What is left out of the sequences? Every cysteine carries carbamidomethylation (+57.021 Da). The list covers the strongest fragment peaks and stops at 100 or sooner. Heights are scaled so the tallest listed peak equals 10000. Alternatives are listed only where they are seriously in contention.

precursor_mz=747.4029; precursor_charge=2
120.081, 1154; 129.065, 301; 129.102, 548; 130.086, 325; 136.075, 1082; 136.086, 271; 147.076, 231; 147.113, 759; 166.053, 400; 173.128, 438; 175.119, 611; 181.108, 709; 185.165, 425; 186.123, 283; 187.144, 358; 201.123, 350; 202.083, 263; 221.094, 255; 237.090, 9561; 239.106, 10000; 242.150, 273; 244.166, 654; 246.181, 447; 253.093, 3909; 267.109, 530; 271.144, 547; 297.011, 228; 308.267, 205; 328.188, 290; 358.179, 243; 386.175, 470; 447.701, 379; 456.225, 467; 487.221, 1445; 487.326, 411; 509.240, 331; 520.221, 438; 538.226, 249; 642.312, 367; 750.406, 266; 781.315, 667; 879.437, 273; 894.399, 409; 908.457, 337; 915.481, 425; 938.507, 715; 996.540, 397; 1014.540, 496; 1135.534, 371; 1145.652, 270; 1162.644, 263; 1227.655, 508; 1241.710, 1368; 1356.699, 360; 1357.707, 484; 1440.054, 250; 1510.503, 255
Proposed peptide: HDPTSENILQLVK
Conf.: very high, 99%
Lower-ranked matches: none found
Molecular formula: C65H108N18O22 | Theoretical neutral mass: 1492.7886 Da | Explained intensity: 21% | Bonds covered: 8 of 12 | Protein match: Serine/threonine-protein kinase D1 (PRKD1, Q15139) | Protein positions: 106-118 | Species: Homo sapiens | Neutral mass: 1492.791 Da | Order not shown by the fragments: H1-D2, P3-S5, E6-N7
Peak assignments: 147.113 y1+ | 246.181 y2+ | 487.326 y4+ | 1241.710 y11+ | 253.093 b2+ | 538.226 b5+ | 781.315 b7+ | 894.399 b8+ | 447.701 b8++ | 1135.534 b10+ | 129.102 y1-H2O+ | 130.086 y1-NH3+ | 642.312 internal PTSENI

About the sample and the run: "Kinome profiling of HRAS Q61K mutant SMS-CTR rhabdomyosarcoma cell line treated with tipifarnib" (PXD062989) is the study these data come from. Material from Homo sapiens was analysed. Recorded for this sample: strain: SMS-CTR; material: rhabdomyosarcoma cell line; genotype: HRAS Q61K mutant; extract: multiplexed kinase inhibitor bead enrichment. Digestion enzyme: trypsin. Which instrument and fragmentation? Q Exactive HF and HCD.